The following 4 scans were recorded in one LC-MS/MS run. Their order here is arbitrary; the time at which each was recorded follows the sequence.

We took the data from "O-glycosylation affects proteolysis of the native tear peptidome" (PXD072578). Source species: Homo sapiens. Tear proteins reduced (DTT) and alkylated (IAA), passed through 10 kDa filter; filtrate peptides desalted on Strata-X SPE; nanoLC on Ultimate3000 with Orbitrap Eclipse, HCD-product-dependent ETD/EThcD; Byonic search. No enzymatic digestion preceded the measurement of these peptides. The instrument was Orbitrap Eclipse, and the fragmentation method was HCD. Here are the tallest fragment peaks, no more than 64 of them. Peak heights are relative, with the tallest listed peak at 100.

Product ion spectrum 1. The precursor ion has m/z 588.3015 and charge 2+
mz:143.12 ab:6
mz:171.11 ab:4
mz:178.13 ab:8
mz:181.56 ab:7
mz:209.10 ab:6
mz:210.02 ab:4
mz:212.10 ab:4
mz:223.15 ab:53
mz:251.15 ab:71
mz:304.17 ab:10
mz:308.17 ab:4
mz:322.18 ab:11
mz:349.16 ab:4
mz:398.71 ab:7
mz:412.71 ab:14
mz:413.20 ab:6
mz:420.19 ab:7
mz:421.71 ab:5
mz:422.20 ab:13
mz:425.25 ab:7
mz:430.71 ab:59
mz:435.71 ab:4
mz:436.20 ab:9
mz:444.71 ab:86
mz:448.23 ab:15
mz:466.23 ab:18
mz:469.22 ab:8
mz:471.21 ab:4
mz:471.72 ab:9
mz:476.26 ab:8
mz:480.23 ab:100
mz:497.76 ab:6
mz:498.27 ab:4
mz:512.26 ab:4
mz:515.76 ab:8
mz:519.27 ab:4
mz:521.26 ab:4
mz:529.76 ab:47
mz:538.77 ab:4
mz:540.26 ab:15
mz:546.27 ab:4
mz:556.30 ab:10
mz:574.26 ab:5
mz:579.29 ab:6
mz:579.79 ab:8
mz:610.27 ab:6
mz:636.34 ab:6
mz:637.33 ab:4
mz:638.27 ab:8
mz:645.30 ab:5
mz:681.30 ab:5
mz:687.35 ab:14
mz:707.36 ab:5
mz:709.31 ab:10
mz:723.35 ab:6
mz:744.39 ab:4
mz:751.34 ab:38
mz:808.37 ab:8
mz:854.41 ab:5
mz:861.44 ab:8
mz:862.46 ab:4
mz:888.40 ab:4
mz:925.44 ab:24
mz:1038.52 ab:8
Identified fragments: 480.23 is b(9)^2, 444.71 is b(8)^2, 251.15 is b(2), 223.15 is a(2), 529.76 is b(10)^2, 751.34 is b(7), 540.26 is b(5), 687.35 is b(7)-CH4SO, 322.18 is b(3), 304.17 is b(3)-H2O, 556.30 is precursor-CH4SO^2, 471.72 is b(9)-NH3^2, 436.20 is b(8)-NH3^2, 469.22 is b(4), 476.26 is b(5)-CH4SO, 1038.52 is y(10), 579.79 is precursor-NH3^2, 425.25 is y(4), 420.19 is int. APNH, 723.35 is a(7), 636.34 is y(6), 209.10 is int. HA, 579.29 is precursor-H2O^2, 143.12 is int. AV-CO, 854.41 is y(8), 512.26 is a(5), 308.17 is int. HAV, 888.40 is b(8), 212.10 is int. PN, 349.16 is int. PNH, 171.11 is int. AV
Match: HLAM(+15.99)APNHAVV
P(correct): 0.99
Recorded at 26.0 min

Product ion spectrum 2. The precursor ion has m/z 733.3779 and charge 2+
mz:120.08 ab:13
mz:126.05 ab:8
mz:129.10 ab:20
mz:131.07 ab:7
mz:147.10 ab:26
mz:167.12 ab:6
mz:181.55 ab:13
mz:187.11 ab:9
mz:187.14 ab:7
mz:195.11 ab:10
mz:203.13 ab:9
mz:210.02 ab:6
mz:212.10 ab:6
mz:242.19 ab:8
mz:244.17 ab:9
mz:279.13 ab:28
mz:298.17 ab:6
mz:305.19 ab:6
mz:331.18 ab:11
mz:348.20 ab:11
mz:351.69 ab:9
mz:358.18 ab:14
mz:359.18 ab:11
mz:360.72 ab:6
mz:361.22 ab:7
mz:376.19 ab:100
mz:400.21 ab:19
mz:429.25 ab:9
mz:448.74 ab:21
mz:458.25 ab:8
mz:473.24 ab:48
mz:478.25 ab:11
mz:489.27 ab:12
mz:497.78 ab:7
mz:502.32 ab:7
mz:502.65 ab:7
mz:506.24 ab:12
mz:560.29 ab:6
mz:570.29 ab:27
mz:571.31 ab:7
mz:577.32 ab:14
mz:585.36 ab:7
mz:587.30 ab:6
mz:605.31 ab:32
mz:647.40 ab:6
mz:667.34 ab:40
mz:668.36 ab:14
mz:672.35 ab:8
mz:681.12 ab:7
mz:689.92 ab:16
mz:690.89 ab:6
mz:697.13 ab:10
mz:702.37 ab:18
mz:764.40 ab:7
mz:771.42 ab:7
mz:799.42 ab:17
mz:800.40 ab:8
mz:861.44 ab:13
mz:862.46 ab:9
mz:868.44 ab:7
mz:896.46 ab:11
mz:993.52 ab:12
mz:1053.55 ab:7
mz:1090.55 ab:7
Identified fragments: 376.19 is y(3), 473.24 is y(4), 667.34 is y(6), 605.31 is b(6), 279.13 is y(2), 570.29 is y(5), 702.37 is b(7), 799.42 is b(8), 577.32 is a(6), 358.18 is y(3)-H2O, 861.44 is y(8), 120.08 is Imm-F, 506.24 is b(5), 993.52 is b(10), 359.18 is b(4), 331.18 is a(4), 896.46 is b(9), 195.11 is int. PP, 764.40 is y(7), 771.42 is a(8), 167.12 is int. PP-CO, 587.30 is b(6)-H2O
Match: FGPGFVPPPPPPPY
P(correct): 0.99
Recorded at 69.3 min

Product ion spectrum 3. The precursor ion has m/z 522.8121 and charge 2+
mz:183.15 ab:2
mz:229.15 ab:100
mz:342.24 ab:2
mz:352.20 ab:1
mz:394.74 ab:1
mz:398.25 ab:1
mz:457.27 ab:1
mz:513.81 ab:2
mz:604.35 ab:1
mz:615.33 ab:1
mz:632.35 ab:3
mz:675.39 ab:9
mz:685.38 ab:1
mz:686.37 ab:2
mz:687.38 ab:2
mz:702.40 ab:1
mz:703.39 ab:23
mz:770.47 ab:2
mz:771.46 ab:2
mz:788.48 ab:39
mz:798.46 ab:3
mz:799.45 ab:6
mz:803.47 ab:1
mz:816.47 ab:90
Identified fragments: 229.15 is y(2), 816.47 is b(7), 788.48 is a(7), 703.39 is b(6), 675.39 is a(6), 799.45 is b(7)-NH3, 798.46 is b(7)-H2O, 632.35 is b(5), 686.37 is b(6)-NH3, 342.24 is y(3), 513.81 is precursor-H2O^2, 604.35 is a(5), 398.25 is b(3), 685.38 is b(6)-H2O, 457.27 is b(8)^2, 352.20 is b(6)^2, 615.33 is b(5)-NH3, 803.47 is y(7)
Match: QLRSFALPL
P(correct): 0.99
Recorded at 60.5 min

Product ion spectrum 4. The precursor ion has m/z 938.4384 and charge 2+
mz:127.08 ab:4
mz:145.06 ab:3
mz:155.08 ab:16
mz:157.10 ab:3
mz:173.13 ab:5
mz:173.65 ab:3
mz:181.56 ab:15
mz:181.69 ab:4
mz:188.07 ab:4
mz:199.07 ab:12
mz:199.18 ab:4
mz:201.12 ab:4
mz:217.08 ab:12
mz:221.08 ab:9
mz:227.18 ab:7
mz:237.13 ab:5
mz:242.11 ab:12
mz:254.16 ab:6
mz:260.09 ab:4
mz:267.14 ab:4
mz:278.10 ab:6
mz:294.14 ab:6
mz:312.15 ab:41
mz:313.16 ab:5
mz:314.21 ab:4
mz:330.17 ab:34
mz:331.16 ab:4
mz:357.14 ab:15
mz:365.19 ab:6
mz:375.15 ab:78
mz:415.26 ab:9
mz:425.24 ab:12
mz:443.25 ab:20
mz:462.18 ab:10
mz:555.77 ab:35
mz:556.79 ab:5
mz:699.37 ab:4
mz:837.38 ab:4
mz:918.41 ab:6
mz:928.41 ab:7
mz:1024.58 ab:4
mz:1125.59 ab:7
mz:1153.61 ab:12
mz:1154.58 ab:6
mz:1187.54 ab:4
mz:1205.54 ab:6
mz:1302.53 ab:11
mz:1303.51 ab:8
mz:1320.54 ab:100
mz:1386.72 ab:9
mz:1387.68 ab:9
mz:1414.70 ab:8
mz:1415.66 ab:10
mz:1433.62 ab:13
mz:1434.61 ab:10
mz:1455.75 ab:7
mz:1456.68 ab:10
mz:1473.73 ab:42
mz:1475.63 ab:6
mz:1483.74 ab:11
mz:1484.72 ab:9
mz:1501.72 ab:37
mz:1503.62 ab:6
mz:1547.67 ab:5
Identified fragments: 1320.54 is y(12), 375.15 is y(4), 1473.73 is a(13), 312.15 is b(3)-H2O, 1501.72 is b(13), 330.17 is b(3), 443.25 is b(4), 155.08 is int. PG, 357.14 is y(4)-H2O, 1433.62 is y(13), 217.08 is b(2), 1153.61 is b(10), 425.24 is b(4)-H2O, 242.11 is int. SPG, 199.07 is b(2)-H2O, 1483.74 is b(13)-H2O, 1302.53 is y(12)-H2O, 462.18 is y(5), 221.08 is y(2), 415.26 is a(4), 1484.72 is b(13)-NH3, 1414.70 is b(12), 1303.51 is y(12)-NH3, 227.18 is int. IL, 254.16 is int. PR, 278.10 is y(3), 127.08 is int. PG-CO, 260.09 is y(3)-H2O, 1024.58 is b(9), 201.12 is int. SI, 199.18 is int. IL-CO, 145.06 is int. GS
Match: ESILIPRQSETC(+57.02)SPGSD
P(correct): 0.99
Recorded at 44.5 min